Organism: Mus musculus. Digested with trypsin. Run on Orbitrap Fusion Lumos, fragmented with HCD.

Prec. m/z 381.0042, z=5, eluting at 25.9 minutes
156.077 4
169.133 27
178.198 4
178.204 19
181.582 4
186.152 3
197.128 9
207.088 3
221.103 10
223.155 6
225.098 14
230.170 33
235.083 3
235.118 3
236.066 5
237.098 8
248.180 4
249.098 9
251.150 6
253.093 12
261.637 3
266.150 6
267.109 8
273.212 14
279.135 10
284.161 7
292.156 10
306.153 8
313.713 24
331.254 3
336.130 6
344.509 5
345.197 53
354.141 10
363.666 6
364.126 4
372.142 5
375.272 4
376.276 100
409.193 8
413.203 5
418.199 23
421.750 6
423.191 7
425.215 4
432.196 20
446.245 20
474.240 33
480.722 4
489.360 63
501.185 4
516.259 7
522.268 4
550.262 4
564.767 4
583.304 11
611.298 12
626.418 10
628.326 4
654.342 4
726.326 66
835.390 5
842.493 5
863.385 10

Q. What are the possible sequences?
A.
1. (+229.16)-DEHDHPVSEHLK(+229.16) | confident

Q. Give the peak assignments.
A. 376.28 (y1), 726.33 (b4), 489.36 (y2), 345.20 (b1), 474.24 (b2), 230.17 (tag ion), 169.13 (int PV-CO), 313.71 (y3^2+), 432.20 (b5^2+), 446.25 (a2), 225.10 (int HD-CO), 611.30 (b3), 253.09 (int HD), 583.30 (a3), 354.14 (int SEH), 626.42 (y3), 863.39 (b5), 249.10 (int EH-H2O), 197.13 (int PV), 267.11 (int EH), 306.15 (b3^2+), 423.19 (b5-H2O^2+), 284.16 (int PVS), 251.15 (int HL), 421.75 (y5^2+), 363.67 (b4^2+), 223.16 (int HL-CO), 336.13 (int SEH-H2O), 266.15 (int PVS-H2O), 835.39 (a5), 842.49 (y5), 413.20 (int PVSE), 550.26 (int PVSEH), 564.77 (b8-H2O^2+), 480.72 (b6^2+), 235.12 (int HP)

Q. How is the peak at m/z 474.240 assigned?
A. m/z 474.240 represents b2, namely the first 2 residues (DE), charge 1+.